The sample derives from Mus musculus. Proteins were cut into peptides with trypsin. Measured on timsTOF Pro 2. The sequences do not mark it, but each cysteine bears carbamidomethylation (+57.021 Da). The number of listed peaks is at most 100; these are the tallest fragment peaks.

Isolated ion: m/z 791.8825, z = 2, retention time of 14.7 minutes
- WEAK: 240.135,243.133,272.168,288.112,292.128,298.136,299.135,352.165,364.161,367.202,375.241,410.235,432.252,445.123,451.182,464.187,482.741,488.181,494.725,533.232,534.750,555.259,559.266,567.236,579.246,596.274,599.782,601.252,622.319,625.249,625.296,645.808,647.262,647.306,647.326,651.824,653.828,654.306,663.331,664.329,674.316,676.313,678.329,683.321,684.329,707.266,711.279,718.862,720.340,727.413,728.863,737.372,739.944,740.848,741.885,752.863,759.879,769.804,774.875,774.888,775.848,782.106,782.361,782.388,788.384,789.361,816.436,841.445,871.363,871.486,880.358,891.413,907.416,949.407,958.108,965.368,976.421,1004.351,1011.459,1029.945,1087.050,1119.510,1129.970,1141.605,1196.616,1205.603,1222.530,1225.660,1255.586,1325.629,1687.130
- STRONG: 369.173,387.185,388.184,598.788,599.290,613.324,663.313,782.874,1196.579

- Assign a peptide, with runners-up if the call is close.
  EKEPEEEVHDLTK (prob. 0.99)

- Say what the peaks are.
  y5+ = 613.324; y7+ = 841.445; y10+ = 1196.579; y10++ = 598.788; y11+ = 1325.629; y11++ = 663.313; b3+ = 387.185; b7+ = 871.363; b10+ = 1222.530; y11-H2O++ = 654.306; y12-NH3++ = 718.862; b2-H2O+ = 240.135; b3-H2O+ = 369.173; precursor-H2O++ = 782.874

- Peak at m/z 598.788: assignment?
  The annotation at m/z 598.788 is y10++, which stands for the last 10 residues (PEEEVHDLTK), charge 2+.

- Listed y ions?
  y5, y7, y10 and y11.

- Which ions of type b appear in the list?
  b3, b7 and b10.

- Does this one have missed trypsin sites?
  1 found, after K2.